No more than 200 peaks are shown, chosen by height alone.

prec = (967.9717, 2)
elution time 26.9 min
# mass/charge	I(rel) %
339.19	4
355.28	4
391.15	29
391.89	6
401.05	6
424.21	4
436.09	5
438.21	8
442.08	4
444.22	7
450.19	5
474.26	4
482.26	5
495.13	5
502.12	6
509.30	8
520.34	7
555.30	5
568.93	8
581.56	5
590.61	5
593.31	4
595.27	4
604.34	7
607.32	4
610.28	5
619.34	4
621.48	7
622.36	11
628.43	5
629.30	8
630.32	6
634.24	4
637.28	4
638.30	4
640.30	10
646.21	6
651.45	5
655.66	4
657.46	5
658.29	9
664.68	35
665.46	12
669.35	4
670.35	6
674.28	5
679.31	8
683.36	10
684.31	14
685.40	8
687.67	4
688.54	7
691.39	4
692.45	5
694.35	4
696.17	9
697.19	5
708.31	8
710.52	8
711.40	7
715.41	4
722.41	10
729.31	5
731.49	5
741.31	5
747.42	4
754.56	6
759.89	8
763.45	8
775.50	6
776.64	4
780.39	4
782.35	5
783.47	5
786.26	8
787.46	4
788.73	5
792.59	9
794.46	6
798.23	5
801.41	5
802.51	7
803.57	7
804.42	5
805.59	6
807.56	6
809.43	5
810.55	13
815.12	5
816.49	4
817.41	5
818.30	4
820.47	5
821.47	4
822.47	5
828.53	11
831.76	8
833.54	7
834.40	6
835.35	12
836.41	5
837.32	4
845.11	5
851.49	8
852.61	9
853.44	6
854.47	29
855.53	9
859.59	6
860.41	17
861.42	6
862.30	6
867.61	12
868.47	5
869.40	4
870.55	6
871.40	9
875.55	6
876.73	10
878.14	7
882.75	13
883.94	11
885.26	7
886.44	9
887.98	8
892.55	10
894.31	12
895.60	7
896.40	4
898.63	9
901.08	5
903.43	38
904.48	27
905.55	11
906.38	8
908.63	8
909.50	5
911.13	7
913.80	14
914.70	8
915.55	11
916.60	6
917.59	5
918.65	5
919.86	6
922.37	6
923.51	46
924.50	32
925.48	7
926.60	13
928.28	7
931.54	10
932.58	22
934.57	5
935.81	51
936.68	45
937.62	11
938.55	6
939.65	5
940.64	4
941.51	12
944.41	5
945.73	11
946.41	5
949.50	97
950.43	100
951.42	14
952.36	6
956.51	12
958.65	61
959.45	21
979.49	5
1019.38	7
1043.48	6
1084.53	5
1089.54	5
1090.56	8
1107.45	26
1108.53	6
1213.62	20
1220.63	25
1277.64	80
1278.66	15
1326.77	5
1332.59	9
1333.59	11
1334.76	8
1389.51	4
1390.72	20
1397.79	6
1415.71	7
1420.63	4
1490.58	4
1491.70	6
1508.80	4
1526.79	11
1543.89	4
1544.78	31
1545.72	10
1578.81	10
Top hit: APSTSTLGLQQETTEPM[+15.9949]K
How sure: confident
Other contenders: none
Molecular formula: C80H135N21O32S | Bond coverage: 12 of 17 | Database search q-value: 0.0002 | Neutral mass: 1933.929 Da | Termini: one end was not made by the enzyme | Order taken from the database: P2-T4, P16-K18
Peak assignments:
y3	391.15
y4	520.34
y6	722.41
y7	851.49
y8	979.49
y9	1107.45
y10	1220.63
y11	1277.64
y12	1390.72
y12++	696.17
y14	1578.81
y17++	932.58
b5	444.22
b7	658.29
b8	715.41
b9	828.53
b10	956.51
b11	1084.53
b12	1213.62
b14	1415.71
b15	1544.78
y5-NH3	604.34
y9-H2O	1089.54
y17-H2O++	923.51
b4-H2O	339.19
b7-H2O	640.30
b9-H2O	810.55
b14-H2O	1397.79
b15-H2O	1526.79
precursor-H2O++	958.65
y9 iso1	1108.53
y11 iso1	1278.66
b15 iso1	1545.72

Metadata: Sample conditions: run type: standard; material: synthetic tryptic peptide pool. Fragmentation was carried out by CID, with Orbitrap Fusion ETD as the instrument. MS2 resolution: low (0.5 m/z tolerance). Source: synthetic peptides.